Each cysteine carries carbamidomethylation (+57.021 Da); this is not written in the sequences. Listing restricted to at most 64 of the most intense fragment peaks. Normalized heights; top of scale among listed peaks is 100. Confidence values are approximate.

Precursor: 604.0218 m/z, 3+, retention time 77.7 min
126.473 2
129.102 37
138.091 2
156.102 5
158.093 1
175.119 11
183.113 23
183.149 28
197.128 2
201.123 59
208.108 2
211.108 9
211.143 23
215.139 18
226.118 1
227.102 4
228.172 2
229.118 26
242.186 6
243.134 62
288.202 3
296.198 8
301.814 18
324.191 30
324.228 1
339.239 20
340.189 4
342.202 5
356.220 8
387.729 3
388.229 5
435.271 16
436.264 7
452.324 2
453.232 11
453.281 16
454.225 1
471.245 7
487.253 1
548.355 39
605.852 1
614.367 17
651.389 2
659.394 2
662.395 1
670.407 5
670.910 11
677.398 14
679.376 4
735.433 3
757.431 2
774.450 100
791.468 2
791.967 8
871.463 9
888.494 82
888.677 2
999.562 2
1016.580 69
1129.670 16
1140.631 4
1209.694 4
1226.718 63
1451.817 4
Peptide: EVIELPLKNPELFLR - 99%
Modifications: none; Theoretical neutral mass: 1809.0400 Da; Protein match: AAA+ ATPase domain-containing protein (SMACR_00315, A0A8S9A1C7); Location: 148-162; Protein's organism: Sordaria macrospora; Order not fixed by the main ion series: E1-V2
Interpreted peaks: 158.09 -> y1-NH3 | 175.12 -> y1 | 183.15 -> int(LP-CO) | 201.12 -> a2 | 211.11 -> b2-H2O | 211.14 -> int(LP) | 215.14 -> int(IE-CO) | 227.10 -> int(PE) | 229.12 -> b2 | 242.19 -> int(LK) | 243.13 -> int(IE) | 288.20 -> y2 | 324.19 -> b3-H2O | 324.23 -> int(LPL) | 339.24 -> int(PLK) | 340.19 -> int(ELP) | 342.20 -> b3 | 356.22 -> int(IEL) | 387.73 -> y6^2+ | 435.27 -> y3 | 452.32 -> int(LPLK) | 453.23 -> b4-H2O | 453.28 -> int(PLKN) | 471.25 -> b4 | 487.25 -> int(PELF) | 548.36 -> y4 | 670.41 -> y11^2+ | 677.40 -> y5 | 679.38 -> int(PLKNPE) | 757.43 -> y6-NH3 | 774.45 -> y6 | 791.47 -> y13^2+ | 871.46 -> y7-NH3 | 888.49 -> y7 | 999.56 -> y8-NH3 | 1016.58 -> y8 | 1129.67 -> y9 | 1209.69 -> y10-NH3 | 1226.72 -> y10 | 1451.82 -> y12-NH3

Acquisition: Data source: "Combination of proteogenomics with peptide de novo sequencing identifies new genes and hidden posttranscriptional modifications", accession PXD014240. The biological material was derived from Sordaria macrospora. Experimental condition: strain: R19027 (wild type); genotype: wild type; genome: PRJNA391581; material: mycelium; time: 7 days; medium: BMM liquid medium; method: trypsin digestion, pH 8. Enzymatic digestion was performed using trypsin.